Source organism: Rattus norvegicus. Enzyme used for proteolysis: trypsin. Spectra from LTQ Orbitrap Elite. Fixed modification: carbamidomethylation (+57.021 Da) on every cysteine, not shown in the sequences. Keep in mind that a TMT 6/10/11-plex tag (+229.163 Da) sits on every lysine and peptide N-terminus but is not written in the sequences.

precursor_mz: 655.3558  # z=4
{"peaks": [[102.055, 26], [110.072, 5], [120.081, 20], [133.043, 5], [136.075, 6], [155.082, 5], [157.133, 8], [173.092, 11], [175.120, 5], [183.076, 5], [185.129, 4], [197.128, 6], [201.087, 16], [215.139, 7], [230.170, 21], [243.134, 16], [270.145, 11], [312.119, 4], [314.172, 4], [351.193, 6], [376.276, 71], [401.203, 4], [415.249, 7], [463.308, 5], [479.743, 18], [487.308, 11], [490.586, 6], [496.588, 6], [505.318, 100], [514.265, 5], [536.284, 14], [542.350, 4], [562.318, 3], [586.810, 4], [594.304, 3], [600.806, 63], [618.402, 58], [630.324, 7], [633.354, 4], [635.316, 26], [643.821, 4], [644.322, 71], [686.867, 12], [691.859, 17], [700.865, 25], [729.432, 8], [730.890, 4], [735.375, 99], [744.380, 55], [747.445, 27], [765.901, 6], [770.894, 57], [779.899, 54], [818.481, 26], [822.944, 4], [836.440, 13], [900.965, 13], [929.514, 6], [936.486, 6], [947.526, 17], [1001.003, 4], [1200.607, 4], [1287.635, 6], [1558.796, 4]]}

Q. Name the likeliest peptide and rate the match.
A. RAEDQELESLSAIEAELEK
Estimated confidence: firm, 99%
Alternatives: n/a

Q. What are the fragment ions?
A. imm. E = 102.06, int AI-CO = 157.13, int AE-CO = 173.09, int AE-H2O = 183.08, int AI = 185.13, int AE = 201.09, int EL-CO = 215.14, cleaved tag = 230.17, int EL = 243.13, int AIE = 314.17, b4++ = 351.19, y1 = 376.28, int SAIE = 401.20, b6++ = 479.74, y2-H2O = 487.31, y2 = 505.32, b7++ = 536.28, b8++ = 600.81, y3 = 618.40, b9-H2O++ = 635.32, b9++ = 644.32, b10-H2O++ = 691.86, b10++ = 700.87, y4-H2O = 729.43, b11-H2O++ = 735.38, b11++ = 744.38, y4 = 747.45, y12-NH3++ = 765.90, b12-H2O++ = 770.89, b12++ = 779.90, y5 = 818.48, b13++ = 836.44, b14++ = 900.97, y6-H2O = 929.51, b15++ = 936.49, y6 = 947.53, b16++ = 1001.00, b8 = 1200.61, b9 = 1287.64, b12 = 1558.80

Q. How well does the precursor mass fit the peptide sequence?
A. Taking 655.3536 as the calculated m/z, the error equals +3.4 ppm.

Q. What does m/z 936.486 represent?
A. m/z 936.486 = b15++; the first 15 residues (RAEDQELESLSAIEA), charge 2+.